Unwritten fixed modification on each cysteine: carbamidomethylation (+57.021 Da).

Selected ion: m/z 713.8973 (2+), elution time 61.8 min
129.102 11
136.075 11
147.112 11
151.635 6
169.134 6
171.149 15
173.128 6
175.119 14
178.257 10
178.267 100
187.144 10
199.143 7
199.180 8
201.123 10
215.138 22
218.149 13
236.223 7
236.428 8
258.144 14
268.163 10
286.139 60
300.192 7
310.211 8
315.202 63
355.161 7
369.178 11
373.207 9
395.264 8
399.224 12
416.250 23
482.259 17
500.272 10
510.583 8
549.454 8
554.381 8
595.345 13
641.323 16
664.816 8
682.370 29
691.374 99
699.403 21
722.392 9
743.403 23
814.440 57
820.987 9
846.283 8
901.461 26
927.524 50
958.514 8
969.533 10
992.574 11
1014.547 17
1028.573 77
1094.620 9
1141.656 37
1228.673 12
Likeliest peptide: DGILTLANNVTPAK
Confidence: 99%
Chemical formula: C62H107N17O21; Calculated monoisotopic mass: 1425.7827 Da; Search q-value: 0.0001; Precursor neutral mass: 1425.780 Da; Residues the ladder does not order: D1-I3, N8-V10
What each peak is:
129.102 → y1-H2O
147.112 → y1
187.144 → internal LT-CO
201.123 → y2-NH3
215.138 → internal LT
218.149 → y2
258.144 → a3
286.139 → b3
315.202 → y3
399.224 → b4
416.250 → y4
482.259 → b5-H2O
500.272 → b5
595.345 → b6-H2O
743.403 → y7
814.440 → y8
927.524 → y9
1028.573 → y10
1141.656 → y11

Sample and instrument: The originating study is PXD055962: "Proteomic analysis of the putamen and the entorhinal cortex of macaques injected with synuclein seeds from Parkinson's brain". Conditions of this sample: organism: Papio (baboon). The proteins underwent trypsin digestion. The spectra come from Orbitrap Fusion Lumos, and fragmentation was by HCD.